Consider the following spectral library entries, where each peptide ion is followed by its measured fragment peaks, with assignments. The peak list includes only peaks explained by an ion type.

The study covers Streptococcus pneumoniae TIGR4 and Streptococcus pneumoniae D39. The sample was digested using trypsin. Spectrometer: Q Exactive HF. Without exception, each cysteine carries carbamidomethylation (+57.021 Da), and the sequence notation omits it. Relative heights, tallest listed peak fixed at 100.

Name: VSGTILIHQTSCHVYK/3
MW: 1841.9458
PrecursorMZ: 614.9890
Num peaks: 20
129.102 81 y1-H2O
130.086 53 y1-NH3
136.076 20 immonium Y
147.113 80 y1
159.111 86 a2
226.118 20 b3-H2O
246.108 34 internal-SGT
254.151 66 internal-GTI-H2O
272.163 41 internal-GTI
310.175 74 y2
385.247 44 internal-GTIL
409.244 31 y3
546.299 26 y4
580.277 55 y9²⁺
894.406 58 y7
1004.468 24 y8-H2O
1005.442 22 y8-NH3
1022.482 52 y8
1159.528 100 y9
1272.639 38 y10
Posterior probability: 0.99

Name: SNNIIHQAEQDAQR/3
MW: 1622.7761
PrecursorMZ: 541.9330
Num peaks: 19
175.118 55 y1
184.072 18 b2-H2O
185.055 37 b2-NH3
200.139 27 internal-NI-CO
202.083 84 b2
223.156 21 internal-IH-CO
228.134 28 internal-NI
251.150 53 internal-IH
266.123 37 internal-HQ
299.099 18 b3-NH3
316.125 28 b3
374.214 100 y3
489.239 56 y4
600.265 24 y5-NH3
617.298 50 y5
746.343 30 y6
817.377 82 y7
945.433 64 y8
1082.502 51 y9
Posterior probability: 0.99